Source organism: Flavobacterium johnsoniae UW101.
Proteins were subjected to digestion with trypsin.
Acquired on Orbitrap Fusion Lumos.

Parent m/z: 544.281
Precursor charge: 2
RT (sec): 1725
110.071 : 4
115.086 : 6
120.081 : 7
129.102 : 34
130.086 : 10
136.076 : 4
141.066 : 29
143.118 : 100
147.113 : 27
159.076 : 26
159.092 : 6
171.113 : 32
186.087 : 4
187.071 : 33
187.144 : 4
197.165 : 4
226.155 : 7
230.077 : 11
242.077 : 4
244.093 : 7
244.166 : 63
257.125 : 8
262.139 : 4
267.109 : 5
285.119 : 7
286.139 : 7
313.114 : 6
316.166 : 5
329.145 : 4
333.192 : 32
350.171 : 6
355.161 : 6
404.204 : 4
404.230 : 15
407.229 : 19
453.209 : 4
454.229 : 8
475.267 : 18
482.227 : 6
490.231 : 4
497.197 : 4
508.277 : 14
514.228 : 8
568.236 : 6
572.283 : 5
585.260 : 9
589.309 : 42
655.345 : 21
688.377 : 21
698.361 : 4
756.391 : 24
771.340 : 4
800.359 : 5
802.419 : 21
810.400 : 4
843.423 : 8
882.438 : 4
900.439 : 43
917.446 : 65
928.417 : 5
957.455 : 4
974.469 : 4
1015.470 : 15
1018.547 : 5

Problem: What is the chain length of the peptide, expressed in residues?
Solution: A total of 10 residues.

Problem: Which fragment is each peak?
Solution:
* 147.113 = y1
* 333.192 = y2
* 404.230 = y3
* 475.267 = y4
* 589.309 = y5
* 688.377 = y6
* 802.419 = y7
* 917.446 = y8
* 171.113 = b2
* 286.139 = b3
* 129.102 = y1-H2O
* 130.086 = y1-NH3
* 316.166 = y2-NH3
* 572.283 = y5-NH3
* 482.227 = b5-NH3
* 143.118 = a2
* 186.087 = internal-NA
* 230.077 = internal-DN
* 257.125 = internal-NAA
* 329.145 = internal-DNV
* 159.092 = immonium W

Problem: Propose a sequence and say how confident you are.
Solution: GLDNVNAAWK, probability 99%
Probable co-eluting peptide: ADGSTFTYPK/2 at m/z 543.76, with b2 187.071, b3 244.093, y2 244.166, y3 407.229, y4 508.277, y5 655.345, y6 756.391, y7 843.423, y9 1015.470